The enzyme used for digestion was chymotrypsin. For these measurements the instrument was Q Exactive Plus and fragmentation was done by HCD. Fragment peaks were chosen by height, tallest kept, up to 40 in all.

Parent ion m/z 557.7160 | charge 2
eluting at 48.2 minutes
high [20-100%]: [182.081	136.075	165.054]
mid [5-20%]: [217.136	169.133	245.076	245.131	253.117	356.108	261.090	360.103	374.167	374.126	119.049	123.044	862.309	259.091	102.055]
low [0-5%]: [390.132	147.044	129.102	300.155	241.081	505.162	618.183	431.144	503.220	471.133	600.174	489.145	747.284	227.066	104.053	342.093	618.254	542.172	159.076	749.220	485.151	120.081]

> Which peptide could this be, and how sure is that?
LMEEDEDAY 0.99

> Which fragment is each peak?
182.081 [y1] | 253.117 [y2] | 245.131 [b2] | 503.220 [b4] | 747.284 [b6] | 862.309 [b7] | 217.136 [a2] | 227.066 [int. ED-H2O] | 241.081 [int. EE-H2O] | 245.076 [int. ED] | 259.091 [int. EE] | 261.090 [int. ME] | 342.093 [int. DED-H2O] | 360.103 [int. DED] | 390.132 [int. MEE] | 489.145 [int. EDED] | 505.162 [int. MEED] | 102.055 [imm E] | 104.053 [imm M] | 136.075 [imm Y]

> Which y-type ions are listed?
y1 and y2.